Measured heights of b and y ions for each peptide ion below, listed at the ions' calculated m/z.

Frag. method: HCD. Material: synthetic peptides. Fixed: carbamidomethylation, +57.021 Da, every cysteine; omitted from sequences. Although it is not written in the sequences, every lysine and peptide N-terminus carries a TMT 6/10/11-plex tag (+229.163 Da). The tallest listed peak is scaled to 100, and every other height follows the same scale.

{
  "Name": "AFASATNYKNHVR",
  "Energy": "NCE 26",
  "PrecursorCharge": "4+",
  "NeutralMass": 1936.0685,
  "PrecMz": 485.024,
  "mz": [175.119, 206.127, 274.187, 301.207, 349.208, 387.223, 411.246, 420.905, 441.777, 444.584, 448.276, 473.595, 497.274, 519.313, 523.309, 525.289, 555.303, 580.330, 588.326, 606.345, 630.854, 666.373, 677.382, 706.901, 709.889, 745.407, 763.922, 778.430, 892.473],
  "intensity": [9, 3, 6, 9, 9, 9, 6, 38, 28, 16, 34, 16, 3, 44, 41, 12, 9, 94, 38, 47, 100, 47, 41, 3, 34, 3, 3, 6, 6],
  "label": ["y1", "y3^2", "y2", "b1", "y6^3", "y7^3", "y3", "y8^3", "y5^2", "y9^3", "b2", "y10^3", "y11^3", "b3", "y6^2", "y4", "b11^3", "y7^2", "b12^3", "b4", "y8^2", "y9^2", "b5", "b9^2", "y10^2", "y11^2", "b10^2", "b6", "b7"]
}

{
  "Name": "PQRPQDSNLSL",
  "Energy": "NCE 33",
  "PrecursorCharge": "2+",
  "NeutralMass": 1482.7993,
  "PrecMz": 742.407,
  "mz": [132.102, 219.134, 332.218, 418.751, 455.282, 476.264, 519.780, 576.802, 611.383, 633.344, 676.860, 836.494, 873.431, 951.521, 1029.532, 1038.553, 1152.596, 1157.591, 1265.680],
  "intensity": [4, 19, 2, 8, 9, 97, 10, 100, 12, 68, 79, 2, 5, 7, 3, 3, 12, 2, 3],
  "label": ["y1", "y2", "y3", "b5^2", "b2", "b6^2", "b7^2", "b8^2", "b3", "b9^2", "b10^2", "b5", "y8", "b6", "y9", "b7", "b8", "y10", "b9"]
}

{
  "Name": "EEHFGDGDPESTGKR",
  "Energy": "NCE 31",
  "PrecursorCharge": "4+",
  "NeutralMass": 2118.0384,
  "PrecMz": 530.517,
  "mz": [175.119, 313.161, 335.196, 359.213, 386.695, 389.243, 415.206, 472.719, 488.255, 498.918, 501.230, 502.290, 544.604, 558.743, 587.618, 588.315, 607.270, 625.314, 645.828, 671.791, 674.339, 747.873, 1116.479],
  "intensity": [2, 39, 1, 5, 11, 11, 8, 11, 22, 5, 3, 100, 1, 37, 1, 20, 1, 40, 16, 3, 68, 23, 2],
  "label": ["y1", "b3^2", "y7^3", "b1", "b4^2", "y5^2", "b5^2", "b6^2", "b2", "y12^3", "b7^2", "y7^2", "y13^3", "b8^2", "y14^3", "y9^2", "b9^2", "b3", "y10^2", "b10^2", "y11^2", "y12^2", "b8"]
}

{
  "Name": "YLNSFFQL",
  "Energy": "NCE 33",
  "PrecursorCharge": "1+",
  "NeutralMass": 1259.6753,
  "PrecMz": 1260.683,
  "mz": [260.160, 393.234, 407.229, 506.318, 620.361, 707.393, 854.461, 1001.529, 1129.588],
  "intensity": [4, 100, 2, 69, 81, 83, 88, 55, 34],
  "label": ["y2", "b1", "y3", "b2", "b3", "b4", "b5", "b6", "b7"]
}

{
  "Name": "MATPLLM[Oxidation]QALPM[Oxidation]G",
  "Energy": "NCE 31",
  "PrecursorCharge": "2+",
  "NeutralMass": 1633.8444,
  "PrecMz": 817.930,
  "mz": [223.075, 320.127, 361.211, 433.212, 533.295, 743.432, 856.516, 1003.552, 1131.610, 1202.647, 1315.732],
  "intensity": [10, 100, 2, 6, 13, 16, 20, 5, 7, 17, 19],
  "label": ["y2", "y3", "b1", "y4", "b3", "b5", "b6", "b7", "b8", "b9", "b10"]
}

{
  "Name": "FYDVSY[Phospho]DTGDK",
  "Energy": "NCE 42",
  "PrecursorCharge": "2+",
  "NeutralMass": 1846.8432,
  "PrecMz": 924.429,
  "mz": [376.276, 377.239, 491.303, 540.302, 548.324, 649.372, 655.329, 754.397, 764.399, 841.429, 1007.428, 1094.460, 1193.529, 1199.486, 1471.619, 1472.582],
  "intensity": [73, 53, 7, 20, 15, 31, 100, 11, 5, 8, 2, 3, 3, 4, 1, 1],
  "label": ["y1", "b1", "y2", "b2", "y3", "y4", "b3", "b4", "y5", "b5", "y6", "y7", "y8", "b7", "y10", "b10"]
}

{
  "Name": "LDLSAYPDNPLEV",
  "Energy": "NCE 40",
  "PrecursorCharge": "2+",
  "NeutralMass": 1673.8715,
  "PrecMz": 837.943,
  "mz": [118.086, 247.129, 343.254, 360.213, 457.266, 458.281, 571.365, 658.397, 729.434, 892.498, 1104.578, 1218.620],
  "intensity": [2, 3, 13, 1, 7, 48, 21, 51, 100, 81, 15, 16],
  "label": ["y1", "y2", "b1", "y3", "y4", "b2", "b3", "b4", "b5", "b6", "b8", "b9"]
}

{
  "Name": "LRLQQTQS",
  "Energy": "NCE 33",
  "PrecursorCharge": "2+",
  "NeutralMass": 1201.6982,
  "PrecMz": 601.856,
  "mz": [106.050, 234.108, 335.156, 343.254, 370.753, 434.782, 463.215, 485.306, 499.355, 549.335, 612.439, 740.498, 860.458, 868.557, 969.604],
  "intensity": [1, 11, 6, 5, 10, 14, 8, 30, 4, 100, 5, 7, 7, 9, 11],
  "label": ["y1", "y2", "y3", "b1", "b4^2", "b5^2", "y4", "b6^2", "b2", "b7^2", "b3", "b4", "y7", "b5", "b6"]
}